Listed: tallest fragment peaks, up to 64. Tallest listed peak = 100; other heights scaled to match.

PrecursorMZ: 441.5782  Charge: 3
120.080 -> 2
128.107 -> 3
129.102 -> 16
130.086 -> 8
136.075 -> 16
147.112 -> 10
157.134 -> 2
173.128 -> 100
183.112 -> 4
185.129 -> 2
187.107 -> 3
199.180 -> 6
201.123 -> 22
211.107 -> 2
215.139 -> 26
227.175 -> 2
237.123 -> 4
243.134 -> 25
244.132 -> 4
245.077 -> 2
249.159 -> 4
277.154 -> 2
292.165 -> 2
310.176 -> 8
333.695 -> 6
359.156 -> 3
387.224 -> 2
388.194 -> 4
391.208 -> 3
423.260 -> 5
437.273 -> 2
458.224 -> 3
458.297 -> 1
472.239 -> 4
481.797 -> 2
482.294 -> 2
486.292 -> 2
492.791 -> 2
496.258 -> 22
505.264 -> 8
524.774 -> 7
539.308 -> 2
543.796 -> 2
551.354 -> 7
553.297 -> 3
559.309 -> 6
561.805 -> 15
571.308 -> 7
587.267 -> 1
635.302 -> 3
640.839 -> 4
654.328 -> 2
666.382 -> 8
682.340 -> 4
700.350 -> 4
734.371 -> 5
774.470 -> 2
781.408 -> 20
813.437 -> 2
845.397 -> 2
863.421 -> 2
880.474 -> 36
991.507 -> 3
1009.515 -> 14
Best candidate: SLIEVDDKIYK 99%
Modified residues: none | Elemental formula: C60H99N13O20 | Calculated monoisotopic mass: 1321.7129 Da | Intensity explained: 81% | Backbone bonds with an ion: 9 of 10 | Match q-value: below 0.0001 | Protein: Uncharacterized protein (CLOSTASPAR_06325, C0DAM2) | Species: [Clostridium] asparagiforme | Neutral mass: 1321.713 Da
Peak assignments:
y1-H2O: 129.102
y1-NH3: 130.086
Imm-Y: 136.075
y1: 147.112
a2: 173.128
b2-H2O: 183.112
LI-CO internal: 199.180
b2: 201.123
IE-CO internal: 215.139
LI internal: 227.175
IE internal: 243.134
IY-CO internal: 249.159
IY internal: 277.154
y2-H2O: 292.165
y2: 310.176
y5(2+): 333.695
DDK internal: 359.156
y6(2+): 391.208
y3: 423.260
VDDK internal: 458.224
DDKI internal: 472.239
y8-H2O(2+): 496.258
y8(2+): 505.264
y4: 551.354
y9-NH3(2+): 553.297
y9(2+): 561.805
y5: 666.382
y6: 781.408
y7: 880.474
y8-H2O: 991.507
y8: 1009.515

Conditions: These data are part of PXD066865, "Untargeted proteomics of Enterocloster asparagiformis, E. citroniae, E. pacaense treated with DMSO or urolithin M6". Sample details: material: cell lysate; treatment: vehicle (DMSO); time: 4 h. The proteins were cleaved with trypsin. Recorded on Orbitrap Fusion.